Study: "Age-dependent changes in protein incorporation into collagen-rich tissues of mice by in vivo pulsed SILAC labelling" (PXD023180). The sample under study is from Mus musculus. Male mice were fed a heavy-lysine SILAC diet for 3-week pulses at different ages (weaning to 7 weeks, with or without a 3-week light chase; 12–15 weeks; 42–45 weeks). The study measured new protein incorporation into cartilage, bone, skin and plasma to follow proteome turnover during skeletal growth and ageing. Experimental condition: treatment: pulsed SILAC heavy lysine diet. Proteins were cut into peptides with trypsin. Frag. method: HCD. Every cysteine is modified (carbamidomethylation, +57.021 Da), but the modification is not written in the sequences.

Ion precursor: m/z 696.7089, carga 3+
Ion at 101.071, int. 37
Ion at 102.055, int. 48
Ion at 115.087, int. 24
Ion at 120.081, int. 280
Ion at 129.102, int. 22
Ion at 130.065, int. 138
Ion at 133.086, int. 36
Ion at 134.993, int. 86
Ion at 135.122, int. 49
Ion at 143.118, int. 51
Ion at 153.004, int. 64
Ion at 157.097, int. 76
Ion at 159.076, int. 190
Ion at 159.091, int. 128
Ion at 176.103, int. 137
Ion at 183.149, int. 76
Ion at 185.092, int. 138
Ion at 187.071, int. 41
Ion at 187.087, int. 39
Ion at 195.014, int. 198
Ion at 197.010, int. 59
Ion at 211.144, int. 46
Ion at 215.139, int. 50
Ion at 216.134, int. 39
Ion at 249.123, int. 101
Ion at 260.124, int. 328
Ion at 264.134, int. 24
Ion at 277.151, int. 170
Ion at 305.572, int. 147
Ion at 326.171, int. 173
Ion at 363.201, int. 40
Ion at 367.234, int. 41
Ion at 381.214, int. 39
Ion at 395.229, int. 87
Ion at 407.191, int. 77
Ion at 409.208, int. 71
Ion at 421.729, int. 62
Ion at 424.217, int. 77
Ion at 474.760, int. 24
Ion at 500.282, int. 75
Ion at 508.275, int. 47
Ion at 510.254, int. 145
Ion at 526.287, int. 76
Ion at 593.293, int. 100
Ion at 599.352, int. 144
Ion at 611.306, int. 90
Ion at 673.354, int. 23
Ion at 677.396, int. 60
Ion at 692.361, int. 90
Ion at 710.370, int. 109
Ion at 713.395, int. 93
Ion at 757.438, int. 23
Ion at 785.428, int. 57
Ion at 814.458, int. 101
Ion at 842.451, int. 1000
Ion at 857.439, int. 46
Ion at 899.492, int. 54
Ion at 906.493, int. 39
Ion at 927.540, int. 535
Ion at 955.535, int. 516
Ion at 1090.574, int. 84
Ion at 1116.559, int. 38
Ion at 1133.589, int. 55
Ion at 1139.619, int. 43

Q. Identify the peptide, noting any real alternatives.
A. RITEVWGIPSPIDTVFTR[+0.9840] (prob. 90%)

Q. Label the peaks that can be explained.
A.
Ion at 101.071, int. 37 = ?
Ion at 102.055, int. 48 = imm E
Ion at 115.087, int. 24 = ?
Ion at 120.081, int. 280 = imm F
Ion at 129.102, int. 22 = ?
Ion at 130.065, int. 138 = ?
Ion at 133.086, int. 36 = ?
Ion at 134.993, int. 86 = ?
Ion at 135.122, int. 49 = ?
Ion at 143.118, int. 51 = ?
Ion at 153.004, int. 64 = ?
Ion at 157.097, int. 76 = PS-CO internal
Ion at 159.076, int. 190 = y1-NH3
Ion at 159.091, int. 128 = imm W
Ion at 176.103, int. 137 = y1
Ion at 183.149, int. 76 = IP-CO internal
Ion at 185.092, int. 138 = PS internal
Ion at 187.071, int. 41 = ?
Ion at 187.087, int. 39 = ?
Ion at 195.014, int. 198 = ?
Ion at 197.010, int. 59 = ?
Ion at 211.144, int. 46 = IP internal
Ion at 215.139, int. 50 = IT internal
Ion at 216.134, int. 39 = ?
Ion at 249.123, int. 101 = FT internal
Ion at 260.124, int. 328 = y2-NH3
Ion at 264.134, int. 24 = ?
Ion at 277.151, int. 170 = y2
Ion at 305.572, int. 147 = ?
Ion at 326.171, int. 173 = PID internal
Ion at 363.201, int. 40 = ?
Ion at 367.234, int. 41 = ?
Ion at 381.214, int. 39 = ?
Ion at 395.229, int. 87 = IPSP internal
Ion at 407.191, int. 77 = y3-NH3
Ion at 409.208, int. 71 = ?
Ion at 421.729, int. 62 = b7^2
Ion at 424.217, int. 77 = y3
Ion at 474.760, int. 24 = ?
Ion at 500.282, int. 75 = b4
Ion at 508.275, int. 47 = ?
Ion at 510.254, int. 145 = y9-NH3^2
Ion at 526.287, int. 76 = PIDTV internal
Ion at 593.293, int. 100 = ?
Ion at 599.352, int. 144 = b5
Ion at 611.306, int. 90 = PSPIDT internal
Ion at 673.354, int. 23 = PIDTVF internal
Ion at 677.396, int. 60 = ?
Ion at 692.361, int. 90 = ?
Ion at 710.370, int. 109 = ?
Ion at 713.395, int. 93 = ?
Ion at 757.438, int. 23 = a6
Ion at 785.428, int. 57 = b6
Ion at 814.458, int. 101 = a7
Ion at 842.451, int. 1000 = b7
Ion at 857.439, int. 46 = ?
Ion at 899.492, int. 54 = ?
Ion at 906.493, int. 39 = b16^2
Ion at 927.540, int. 535 = a8
Ion at 955.535, int. 516 = b8
Ion at 1090.574, int. 84 = ?
Ion at 1116.559, int. 38 = y10-NH3
Ion at 1133.589, int. 55 = y10
Ion at 1139.619, int. 43 = b10

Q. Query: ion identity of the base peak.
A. The peak at m/z 842.451 is b7: the first 7 residues (RITEVWG), charge 1+.

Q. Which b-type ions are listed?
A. b4, b5, b6, b7, b8, b10 and b16.

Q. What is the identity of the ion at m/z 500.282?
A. Ion b4 is the peak at m/z 500.282: the first 4 residues (RITE), charge 1+.

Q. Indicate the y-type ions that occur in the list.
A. y1, y2, y3 and y10.